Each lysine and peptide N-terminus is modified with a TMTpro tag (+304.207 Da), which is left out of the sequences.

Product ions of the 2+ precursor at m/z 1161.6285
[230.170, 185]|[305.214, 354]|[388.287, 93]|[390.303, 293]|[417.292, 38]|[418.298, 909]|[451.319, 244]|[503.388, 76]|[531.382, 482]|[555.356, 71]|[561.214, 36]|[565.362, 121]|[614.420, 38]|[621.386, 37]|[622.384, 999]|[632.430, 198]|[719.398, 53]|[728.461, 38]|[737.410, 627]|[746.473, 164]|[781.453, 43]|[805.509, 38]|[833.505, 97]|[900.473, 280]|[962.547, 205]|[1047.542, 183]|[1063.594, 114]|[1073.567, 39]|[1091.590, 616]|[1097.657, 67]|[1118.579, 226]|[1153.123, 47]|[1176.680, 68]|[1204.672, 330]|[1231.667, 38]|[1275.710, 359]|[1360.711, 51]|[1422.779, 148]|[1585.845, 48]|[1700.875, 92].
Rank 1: LITNSEEIAFYN[+0.9840]GNK, probability 99%
Formula: C92[13C]14H166N20[15N]4O33
Theoretical neutral mass: 2321.2400 Da
Mass error: +1.0 ppm
Matched intensity: 93%
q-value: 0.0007
Protein: ATP-binding cassette sub-family D member 3 (Abcd3, P55096)
Protein's organism: Mus musculus
Measured neutral mass: 2321.242 Da
Assigned peaks: y3 at 622.384; b1 at 418.298; y4 at 737.410; b7 at 1091.590; b2 at 531.382; b9 at 1275.710; cleaved tag at 305.214; b8 at 1204.672; a1 at 390.303; y5 at 900.473; y1 at 451.319; y7 at 1118.579; b6 at 962.547; b3 at 632.430; y6 at 1047.542; b4 at 746.473; b10 at 1422.779; y2 at 565.362; a7 at 1063.594; b5 at 833.505; b12 at 1700.875; a2 at 503.388; a8 at 1176.680; y4-H2O at 719.398; y9 at 1360.711; b11 at 1585.845; p-NH3^2+ at 1153.123; a5 at 805.509; y8 at 1231.667; b3-H2O at 614.420; b4-H2O at 728.461

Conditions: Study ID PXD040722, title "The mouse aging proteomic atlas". Sample species: Mus musculus. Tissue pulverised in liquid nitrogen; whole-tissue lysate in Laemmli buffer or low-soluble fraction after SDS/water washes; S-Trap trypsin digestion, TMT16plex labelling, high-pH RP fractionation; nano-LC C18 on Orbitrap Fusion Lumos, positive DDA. Recorded for this sample: strain: C57BL/6J; genotype: wild type; mixed in run: ages 6, 15, 24 and 30 months. Protein digestion was performed with trypsin. Recorded on Orbitrap Fusion Lumos.